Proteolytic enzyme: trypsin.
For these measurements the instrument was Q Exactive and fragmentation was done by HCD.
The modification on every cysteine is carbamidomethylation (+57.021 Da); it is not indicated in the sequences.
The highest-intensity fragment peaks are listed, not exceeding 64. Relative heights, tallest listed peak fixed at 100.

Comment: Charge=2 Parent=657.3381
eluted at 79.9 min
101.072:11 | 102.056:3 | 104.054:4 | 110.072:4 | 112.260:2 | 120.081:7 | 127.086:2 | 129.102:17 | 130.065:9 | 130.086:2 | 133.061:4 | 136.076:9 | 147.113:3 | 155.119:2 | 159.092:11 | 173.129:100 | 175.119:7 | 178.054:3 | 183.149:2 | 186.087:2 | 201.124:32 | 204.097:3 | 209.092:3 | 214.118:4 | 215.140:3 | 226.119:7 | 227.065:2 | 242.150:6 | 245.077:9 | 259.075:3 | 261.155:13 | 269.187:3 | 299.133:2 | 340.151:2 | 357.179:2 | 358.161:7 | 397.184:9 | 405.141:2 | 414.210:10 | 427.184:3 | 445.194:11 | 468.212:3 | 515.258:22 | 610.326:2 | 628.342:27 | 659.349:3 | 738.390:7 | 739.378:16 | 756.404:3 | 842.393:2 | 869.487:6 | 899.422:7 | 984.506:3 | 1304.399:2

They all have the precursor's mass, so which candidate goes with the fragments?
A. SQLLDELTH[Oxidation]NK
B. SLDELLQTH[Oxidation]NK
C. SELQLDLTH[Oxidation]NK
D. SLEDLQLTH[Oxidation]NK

Answer D: SLEDLQLTH[Oxidation]NK.

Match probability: 0.90
Annotation:
mz,ion
101.072,immonium Q
102.056,immonium E
110.072,immonium H
129.102,y1-H2O
130.086,y1-NH3
147.113,y1
173.129,a2
201.124,b2
215.140,internal-LT
227.065,internal-ED-H2O
242.150,internal-LQ
245.077,internal-ED
261.155,y2
340.151,internal-LED-H2O
357.179,internal-DLQ
358.161,internal-LED
397.184,y3-NH3
414.210,y3
427.184,b4-H2O
445.194,b4
515.258,y4
610.326,y5-H2O
628.342,y5
738.390,y6-H2O
739.378,y6-NH3
756.404,y6
869.487,y7
984.506,y8